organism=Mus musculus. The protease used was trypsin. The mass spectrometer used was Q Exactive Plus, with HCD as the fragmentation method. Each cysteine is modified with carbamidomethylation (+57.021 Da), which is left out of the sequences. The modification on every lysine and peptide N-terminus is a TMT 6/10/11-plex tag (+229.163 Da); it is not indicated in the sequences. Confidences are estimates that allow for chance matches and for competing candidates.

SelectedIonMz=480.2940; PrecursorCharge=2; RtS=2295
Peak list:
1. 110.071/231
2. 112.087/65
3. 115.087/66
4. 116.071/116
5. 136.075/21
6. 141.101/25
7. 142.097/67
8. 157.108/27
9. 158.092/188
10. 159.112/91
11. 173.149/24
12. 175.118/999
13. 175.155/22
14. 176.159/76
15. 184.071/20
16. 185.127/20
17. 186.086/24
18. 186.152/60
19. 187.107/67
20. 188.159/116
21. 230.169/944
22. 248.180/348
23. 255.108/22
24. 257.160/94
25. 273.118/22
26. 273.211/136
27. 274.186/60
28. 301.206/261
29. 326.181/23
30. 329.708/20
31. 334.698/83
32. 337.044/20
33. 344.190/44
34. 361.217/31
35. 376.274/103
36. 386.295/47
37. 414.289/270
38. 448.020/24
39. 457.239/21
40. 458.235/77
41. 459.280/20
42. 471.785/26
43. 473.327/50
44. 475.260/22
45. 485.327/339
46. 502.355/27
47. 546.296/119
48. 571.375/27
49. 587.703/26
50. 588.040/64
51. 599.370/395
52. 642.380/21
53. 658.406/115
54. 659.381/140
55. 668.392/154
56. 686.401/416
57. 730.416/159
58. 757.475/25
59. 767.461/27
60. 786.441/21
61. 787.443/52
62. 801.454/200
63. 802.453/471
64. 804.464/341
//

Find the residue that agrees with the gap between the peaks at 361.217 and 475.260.
Measured gap 114.043 versus residue mass 114.043: a match to asparagine (N).

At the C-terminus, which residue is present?
Arginine [R].

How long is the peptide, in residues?
A total of 7 residues.

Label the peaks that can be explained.
  175.118 y(1) +R
  274.186 y(2) +V
  361.217 y(3) +S
  475.260 y(4) +N
  546.296 y(5) +A
  659.381 y(6) +L
  301.206 b(1) +A
  414.289 b(2) +L
  485.327 b(3) +A
  599.370 b(4) +N
  686.401 b(5) +S
  157.108 y(1)-H2O
  158.092 y(1)-NH3
  257.160 y(2)-NH3
  344.190 y(3)-NH3
  458.235 y(4)-NH3
  668.392 b(5)-H2O
  767.461 b(6)-H2O
  273.211 a(1)
  386.295 a(2)
  571.375 a(4)
  658.406 a(5)
  471.785 prec-NH3 2+
  159.112 int. SV-CO
  185.127 int. LA
  186.086 int. AN
  187.107 int. SV
  255.108 int. ANS-H2O
  273.118 int. ANS
  112.087 immonium R-NH3
  230.169 whole tag

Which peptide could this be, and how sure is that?
1) ALANSVR	firm, 99%

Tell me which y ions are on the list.
y1, y2, y3, y4, y5 and y6.

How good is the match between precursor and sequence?
Error in ppm: -2.9 (calculated m/z 480.2954).

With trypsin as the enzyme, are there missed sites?
None.

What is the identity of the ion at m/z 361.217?
It is y(3) at m/z 361.217: the last 3 residues (SVR), charge 1+.